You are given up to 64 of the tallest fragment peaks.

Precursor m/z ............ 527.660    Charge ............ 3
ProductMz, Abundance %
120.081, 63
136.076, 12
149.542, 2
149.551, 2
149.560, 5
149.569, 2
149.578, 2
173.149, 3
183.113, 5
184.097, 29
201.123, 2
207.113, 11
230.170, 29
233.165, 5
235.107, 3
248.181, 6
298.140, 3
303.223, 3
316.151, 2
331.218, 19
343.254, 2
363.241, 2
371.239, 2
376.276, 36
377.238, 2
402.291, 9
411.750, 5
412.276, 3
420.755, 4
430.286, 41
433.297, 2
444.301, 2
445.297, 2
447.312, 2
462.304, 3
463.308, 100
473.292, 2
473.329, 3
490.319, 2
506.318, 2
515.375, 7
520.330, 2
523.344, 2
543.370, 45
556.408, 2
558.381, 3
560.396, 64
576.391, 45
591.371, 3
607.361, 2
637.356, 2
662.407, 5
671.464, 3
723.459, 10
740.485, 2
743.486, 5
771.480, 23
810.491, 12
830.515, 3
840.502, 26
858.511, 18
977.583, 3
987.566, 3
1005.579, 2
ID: [TMT6plex]-TVLK[Succinyl]SFLSK[TMT6plex]
Probability correct: 0.90
Modifications: a TMT 6/10/11-plex tag on the N-terminus, succinylation on K4 and a TMT 6/10/11-plex tag on K9
Share of listed intensity explained: 74%
Bond coverage: 8 of 8
Stretches of unproven order: none
Interpreted peaks: 376.276: y1, 463.308: y2, 576.391: y3, 723.459: y4, 810.491: y5, 331.218: b1, 430.286: b2, 543.370: b3, 771.480: b4, 858.511: b5, 1005.579: b6, 445.297: y2-18, 558.381: y3-18, 412.276: b2-18, 377.238: b4-18(2+), 840.502: b5-18, 420.755: b5-18(2+), 987.566: b6-18, 303.223: a1, 402.291: a2, 515.375: a3, 743.486: a4, 830.515: a5, 977.583: a6, 183.113: internal LS-18, 201.123: internal LS, 207.113: internal SF-28, 235.107: internal SF, 298.140: internal K[Succinyl]S-18, 316.151: internal K[Succinyl]S, 120.081: imm(F), 230.170: cleaved tag

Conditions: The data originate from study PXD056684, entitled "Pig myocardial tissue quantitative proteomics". Material from Sus scrofa domesticus was analysed. The sample: strain: Large White; material: myocardial tissue. Digestion protease: trypsin. Spectra were acquired by HCD fragmentation; the instrument was Orbitrap Fusion.